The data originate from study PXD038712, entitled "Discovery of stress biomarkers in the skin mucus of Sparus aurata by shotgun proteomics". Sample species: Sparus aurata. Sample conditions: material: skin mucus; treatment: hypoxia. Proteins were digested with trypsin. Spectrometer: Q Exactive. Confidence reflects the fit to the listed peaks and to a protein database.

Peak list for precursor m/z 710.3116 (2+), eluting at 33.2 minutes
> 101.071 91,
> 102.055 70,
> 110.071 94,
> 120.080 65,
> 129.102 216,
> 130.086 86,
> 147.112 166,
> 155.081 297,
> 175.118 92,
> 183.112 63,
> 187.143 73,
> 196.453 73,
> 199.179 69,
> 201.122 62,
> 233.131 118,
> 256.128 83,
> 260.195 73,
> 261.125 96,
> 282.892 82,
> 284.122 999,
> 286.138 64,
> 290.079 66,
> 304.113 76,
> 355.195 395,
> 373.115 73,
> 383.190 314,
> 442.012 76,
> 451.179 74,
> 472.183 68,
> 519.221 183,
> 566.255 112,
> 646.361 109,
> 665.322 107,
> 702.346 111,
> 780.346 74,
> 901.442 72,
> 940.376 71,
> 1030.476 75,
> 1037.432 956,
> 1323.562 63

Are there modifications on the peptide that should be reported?
Yes, it has carbamidomethylation on C6 and carbamidomethylation on C9.

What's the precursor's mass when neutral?
Applying (m/z − 1.00728) × 2 yields 1418.609 Da.

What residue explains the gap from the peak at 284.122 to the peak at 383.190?
The observed gap, 99.068, agrees with the residue mass of valine (V), 99.068.

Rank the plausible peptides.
{"PGEVPC[+57.0215]DVC[+57.0215]TGTK": "secure"}

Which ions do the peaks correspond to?
* 284.122 = b3
* 1037.432 = y9
* 355.195 = a4
* 383.190 = b4
* 155.081 = b2
* 129.102 = y1-H2O
* 519.221 = y9++
* 147.112 = y1
* 566.255 = y5
* 665.322 = y6
* 130.086 = y1-NH3
* 256.128 = a3
* 780.346 = y7
* 373.115 = internal PC[+57.0215]D
* 940.376 = y8
* 102.055 = imm. E
* 472.183 = internal VPC[+57.0215]D
* 286.138 = internal GEV

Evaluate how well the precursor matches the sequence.
Calculated m/z: 710.3158; error: -5.9 ppm.

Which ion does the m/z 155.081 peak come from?
The peak at m/z 155.081 belongs to b2, i.e. the first 2 residues (PG), charge 1+.

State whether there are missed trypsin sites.
None.

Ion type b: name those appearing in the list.
b2, b3 and b4.